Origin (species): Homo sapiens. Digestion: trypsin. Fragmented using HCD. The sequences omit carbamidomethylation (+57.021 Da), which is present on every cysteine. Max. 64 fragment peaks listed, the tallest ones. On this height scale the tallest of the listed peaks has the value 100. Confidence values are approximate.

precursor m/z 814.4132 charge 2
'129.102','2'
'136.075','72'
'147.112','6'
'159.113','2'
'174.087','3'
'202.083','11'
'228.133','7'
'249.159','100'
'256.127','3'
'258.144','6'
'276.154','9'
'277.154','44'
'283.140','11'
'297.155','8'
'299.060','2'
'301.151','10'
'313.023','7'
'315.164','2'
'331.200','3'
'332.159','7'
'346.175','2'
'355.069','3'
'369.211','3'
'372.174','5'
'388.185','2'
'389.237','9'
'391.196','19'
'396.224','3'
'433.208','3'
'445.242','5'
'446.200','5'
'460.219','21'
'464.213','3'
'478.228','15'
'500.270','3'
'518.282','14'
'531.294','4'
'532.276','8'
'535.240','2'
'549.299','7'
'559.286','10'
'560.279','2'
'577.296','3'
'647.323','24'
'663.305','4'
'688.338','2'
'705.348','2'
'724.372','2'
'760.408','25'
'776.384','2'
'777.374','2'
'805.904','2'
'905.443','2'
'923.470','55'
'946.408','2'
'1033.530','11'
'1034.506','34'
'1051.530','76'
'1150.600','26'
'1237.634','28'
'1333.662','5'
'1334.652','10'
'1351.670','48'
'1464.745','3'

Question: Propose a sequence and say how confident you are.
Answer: YLNSVQYIEELQ(deam)K [very high, 99%]

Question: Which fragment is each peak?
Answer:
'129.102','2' y(1)-H2O+
'136.075','72' imm Y
'147.112','6' y(1)+
'159.113','2' n/a
'174.087','3' internal NS-CO
'202.083','11' internal NS
'228.133','7' internal LN
'249.159','100' a(2)+
'256.127','3' n/a
'258.144','6' y(2)-H2O+
'276.154','9' y(2)+
'277.154','44' b(2)+
'283.140','11' internal NSV-H2O
'297.155','8' internal LNS-H2O
'299.060','2' n/a
'301.151','10' internal NSV
'313.023','7' n/a
'315.164','2' internal LNS
'331.200','3' n/a
'332.159','7' n/a
'346.175','2' n/a
'355.069','3' n/a
'369.211','3' n/a
'372.174','5' internal IEE
'388.185','2' n/a
'389.237','9' y(3)+
'391.196','19' b(3)+
'396.224','3' n/a
'433.208','3' n/a
'445.242','5' n/a
'446.200','5' n/a
'460.219','21' b(4)-H2O+
'464.213','3' n/a
'478.228','15' b(4)+
'500.270','3' y(4)-H2O+
'518.282','14' y(4)+
'531.294','4' n/a
'532.276','8' n/a
'535.240','2' internal YIEE
'549.299','7' a(5)+
'559.286','10' b(5)-H2O+
'560.279','2' n/a
'577.296','3' b(5)+
'647.323','24' y(5)+
'663.305','4' n/a
'688.338','2' n/a
'705.348','2' b(6)+
'724.372','2' y(12)-NH3++
'760.408','25' y(6)+
'776.384','2' n/a
'777.374','2' n/a
'805.904','2' parent-NH3++
'905.443','2' n/a
'923.470','55' y(7)+
'946.408','2' n/a
'1033.530','11' y(8)-H2O+
'1034.506','34' y(8)-NH3+
'1051.530','76' y(8)+
'1150.600','26' y(9)+
'1237.634','28' y(10)+
'1333.662','5' y(11)-H2O+
'1334.652','10' b(11)-H2O+
'1351.670','48' y(11)+
'1464.745','3' y(12)+